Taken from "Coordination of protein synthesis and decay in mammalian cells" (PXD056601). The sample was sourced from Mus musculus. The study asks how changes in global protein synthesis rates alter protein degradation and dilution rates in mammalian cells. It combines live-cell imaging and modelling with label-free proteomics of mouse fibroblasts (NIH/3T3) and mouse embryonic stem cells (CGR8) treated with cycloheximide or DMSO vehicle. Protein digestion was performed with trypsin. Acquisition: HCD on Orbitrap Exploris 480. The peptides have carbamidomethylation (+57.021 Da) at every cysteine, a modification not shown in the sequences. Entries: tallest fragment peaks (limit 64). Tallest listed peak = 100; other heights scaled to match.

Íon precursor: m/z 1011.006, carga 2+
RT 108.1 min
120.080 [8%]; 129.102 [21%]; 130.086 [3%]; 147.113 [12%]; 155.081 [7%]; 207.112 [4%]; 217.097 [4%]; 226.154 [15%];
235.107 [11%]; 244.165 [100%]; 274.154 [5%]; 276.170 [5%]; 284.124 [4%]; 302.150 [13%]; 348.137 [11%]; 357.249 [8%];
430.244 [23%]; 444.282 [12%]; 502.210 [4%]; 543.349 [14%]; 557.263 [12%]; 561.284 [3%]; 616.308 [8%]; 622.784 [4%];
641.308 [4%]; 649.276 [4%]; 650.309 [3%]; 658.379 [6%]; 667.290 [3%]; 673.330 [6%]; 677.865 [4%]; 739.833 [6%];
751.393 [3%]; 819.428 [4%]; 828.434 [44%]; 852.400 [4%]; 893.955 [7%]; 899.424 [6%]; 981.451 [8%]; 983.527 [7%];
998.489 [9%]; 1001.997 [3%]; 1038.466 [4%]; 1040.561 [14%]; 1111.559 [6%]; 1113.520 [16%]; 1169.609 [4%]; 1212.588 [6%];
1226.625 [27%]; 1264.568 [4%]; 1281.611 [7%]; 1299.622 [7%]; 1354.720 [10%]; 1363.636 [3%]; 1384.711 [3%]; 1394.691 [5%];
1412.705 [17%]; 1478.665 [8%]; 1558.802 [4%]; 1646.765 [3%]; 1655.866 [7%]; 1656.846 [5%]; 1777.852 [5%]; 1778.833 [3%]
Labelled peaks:
immonium F: 120.08
y1-H2O: 129.10
y1-NH3: 130.09
y1: 147.11
internal-PG: 155.08
a2: 207.11
b2-H2O: 217.10
y2-H2O: 226.15
b2: 235.11
y2: 244.17
internal-FK: 276.17
internal-EGP: 284.12
internal-PGF: 302.15
b3-H2O: 348.14
y3: 357.25
internal-PGFK: 430.24
y4: 444.28
b5-H2O: 502.21
y5: 543.35
internal-PGFKGE: 616.31
b6-H2O: 649.28
y6: 658.38
b6: 667.29
y13++: 677.87
b14++: 739.83
y14++: 751.39
y16-H2O++: 819.43
y16++: 828.43
b8: 852.40
y17++: 893.96
b9: 981.45
precursor-H2O++: 1002.00
b10: 1038.47
y10: 1040.56
y11: 1169.61
y12: 1226.63
b12: 1264.57
y13: 1354.72
b13: 1363.64
b14: 1478.67
y15: 1558.80
b16-H2O: 1646.77
y16: 1655.87
b17: 1777.85
What it could be: {"FSMPGFKGEGPEVDVSLPK": "99%"}
Modifications: none
Elemental formula: C92H141N21O28S
Matched intensity: 78%
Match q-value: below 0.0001
Source protein: AHNAK nucleoprotein (Ahnak, E9Q616)